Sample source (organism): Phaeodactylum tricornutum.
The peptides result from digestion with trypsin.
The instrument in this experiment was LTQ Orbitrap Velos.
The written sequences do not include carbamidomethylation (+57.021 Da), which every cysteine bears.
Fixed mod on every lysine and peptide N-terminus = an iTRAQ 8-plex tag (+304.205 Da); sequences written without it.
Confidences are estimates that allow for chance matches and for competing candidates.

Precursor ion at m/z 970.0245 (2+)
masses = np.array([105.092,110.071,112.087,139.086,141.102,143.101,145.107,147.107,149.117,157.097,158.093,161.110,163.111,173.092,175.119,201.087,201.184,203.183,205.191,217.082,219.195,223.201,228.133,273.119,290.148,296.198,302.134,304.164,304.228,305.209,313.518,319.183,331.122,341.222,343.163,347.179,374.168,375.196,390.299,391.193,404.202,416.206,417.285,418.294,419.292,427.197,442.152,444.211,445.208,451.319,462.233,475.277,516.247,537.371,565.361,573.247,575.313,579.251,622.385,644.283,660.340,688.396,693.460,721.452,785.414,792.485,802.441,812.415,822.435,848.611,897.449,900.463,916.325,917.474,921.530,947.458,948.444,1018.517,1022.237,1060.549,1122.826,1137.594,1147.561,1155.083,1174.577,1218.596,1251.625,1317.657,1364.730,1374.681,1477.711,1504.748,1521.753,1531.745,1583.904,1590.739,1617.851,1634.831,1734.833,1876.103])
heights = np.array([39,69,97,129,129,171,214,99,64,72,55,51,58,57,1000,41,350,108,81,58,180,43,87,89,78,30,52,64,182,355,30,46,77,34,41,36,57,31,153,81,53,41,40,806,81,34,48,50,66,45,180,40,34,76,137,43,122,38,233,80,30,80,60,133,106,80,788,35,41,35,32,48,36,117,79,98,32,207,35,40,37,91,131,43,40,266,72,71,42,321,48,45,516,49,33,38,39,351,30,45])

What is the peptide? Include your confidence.
- IFGVAETDNLIATDR (confidence 0.99)

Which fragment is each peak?
y1 (175.119), b1 (418.294), y7 (802.441), y14 (1521.753), tag ion (305.209), y13 (1374.681), y11 (1218.596), b3 (622.385), y9 (1018.517), y4 (462.233), a1 (390.299), b2 (565.361), b4 (721.452), y10 (1147.561), y5 (575.313), y8 (917.474), y7-NH3 (785.414), immonium R-NH3 (112.087), b8 (1137.594), y2-NH3 (273.119), int NL (228.133), y3 (391.193), y6 (688.396), b5 (792.485), b6 (921.530), y2 (290.148), int TDN (331.122), a2 (537.371), int GV (157.097), y12 (1317.657), y4-NH3 (445.208), int FGV (304.164), a4 (693.460), int TD (217.082), int AT (173.092), y3-NH3 (374.168), y1-NH3 (158.093), int AET (302.134), int TDNL (444.211), y14-NH3 (1504.748), b10 (1364.730), int DNL (343.163), int AE (201.087)

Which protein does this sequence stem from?
Uncharacterized protein (PHATRDRAFT_46187, B7G0C7), residues 123 to 137.

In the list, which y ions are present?
y1, y2, y3, y4, y5, y6, y7, y8, y9, y10, y11, y12, y13 and y14.

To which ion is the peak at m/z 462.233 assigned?
The peak at m/z 462.233 is y4: the last 4 residues (ATDR), charge 1+.

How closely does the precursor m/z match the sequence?
Error -1.1 ppm vs. calculated m/z 970.0255.